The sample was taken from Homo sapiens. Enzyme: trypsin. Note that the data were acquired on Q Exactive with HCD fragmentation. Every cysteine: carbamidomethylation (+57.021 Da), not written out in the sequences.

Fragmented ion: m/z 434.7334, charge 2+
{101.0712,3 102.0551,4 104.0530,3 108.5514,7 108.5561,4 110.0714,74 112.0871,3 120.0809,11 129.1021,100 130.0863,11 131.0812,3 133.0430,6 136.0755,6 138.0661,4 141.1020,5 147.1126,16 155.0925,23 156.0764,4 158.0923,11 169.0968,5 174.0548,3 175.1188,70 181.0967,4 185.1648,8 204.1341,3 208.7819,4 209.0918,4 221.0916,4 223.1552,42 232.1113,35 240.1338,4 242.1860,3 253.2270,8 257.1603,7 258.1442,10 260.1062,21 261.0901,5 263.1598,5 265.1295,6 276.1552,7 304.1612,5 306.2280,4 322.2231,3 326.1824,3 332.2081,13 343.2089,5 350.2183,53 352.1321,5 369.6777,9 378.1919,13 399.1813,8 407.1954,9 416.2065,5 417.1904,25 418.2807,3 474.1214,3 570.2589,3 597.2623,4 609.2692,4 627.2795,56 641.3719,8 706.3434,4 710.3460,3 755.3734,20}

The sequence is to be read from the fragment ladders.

The 2+ precursor ion, m/z 434.7334, has neutral mass 867.452 Da.

The y-ion series, read from the C-terminus, with a start of 19.018 (water plus a proton):
y1 147.1126: +128.0948 = K
y2 276.1552: +129.0426 = E
y3 407.1954: +131.0402 = M
y4 570.2589: +163.0635 = Y
y5 627.2795: +57.0206 = G
y6 755.3734: +128.0939 = K
MH+ minus the last y ion: 113.09 = L/I

Matched to LKGYMEK, 867.452 Da calc. Note that the steps do not separate L from I.

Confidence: 99%
Fragment annotation: 102.0551 E immonium; 104.0530 M immonium; 129.1021 y1-H2O; 130.0863 y1-NH3; 136.0755 Y immonium; 147.1126 y1; 242.1860 b2; 258.1442 y2-H2O; 276.1552 y2; 352.1321 internal-GYM; 369.6777 y6-NH3++; 378.1919 y6++; 407.1954 y3; 570.2589 y4; 609.2692 y5-H2O; 627.2795 y5; 755.3734 y6